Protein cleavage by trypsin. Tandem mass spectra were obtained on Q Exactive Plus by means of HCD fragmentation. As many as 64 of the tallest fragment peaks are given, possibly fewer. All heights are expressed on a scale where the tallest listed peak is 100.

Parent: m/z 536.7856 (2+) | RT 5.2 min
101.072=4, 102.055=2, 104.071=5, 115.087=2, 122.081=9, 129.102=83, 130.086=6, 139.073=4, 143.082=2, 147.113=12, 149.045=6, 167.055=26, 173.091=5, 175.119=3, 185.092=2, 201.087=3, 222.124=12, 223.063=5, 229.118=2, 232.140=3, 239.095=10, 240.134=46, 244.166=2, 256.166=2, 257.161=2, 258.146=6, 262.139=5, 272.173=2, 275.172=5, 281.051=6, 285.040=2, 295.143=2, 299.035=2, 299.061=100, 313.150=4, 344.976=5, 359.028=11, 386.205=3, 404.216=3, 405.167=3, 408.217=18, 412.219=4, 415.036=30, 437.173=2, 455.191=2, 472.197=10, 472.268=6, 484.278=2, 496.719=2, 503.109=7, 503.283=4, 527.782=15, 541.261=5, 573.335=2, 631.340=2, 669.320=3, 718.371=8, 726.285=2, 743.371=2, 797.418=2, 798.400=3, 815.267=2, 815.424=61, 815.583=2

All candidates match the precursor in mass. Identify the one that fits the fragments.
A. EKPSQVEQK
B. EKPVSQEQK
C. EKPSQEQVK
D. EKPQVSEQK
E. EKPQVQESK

A (EKPSQVEQK).

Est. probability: 99%
Annotated peaks:
101.072	Q immonium
102.055	a1
129.102	y1-H2O
130.086	y1-NH3
147.113	y1
240.134	b2-H2O
257.161	y2-H2O
258.146	b2
275.172	y2
295.143	int(PSQ-H2O)
313.150	int(PSQ)
386.205	y3-H2O
404.216	y3
408.217	y7++
412.219	int(PSQV)
472.268	y8++
503.283	y4
527.782	prec-H2O++
541.261	int(PSQVE)
631.340	y5
669.320	int(PSQVEQ)
718.371	y6
797.418	y7-H2O
798.400	b7
815.424	y7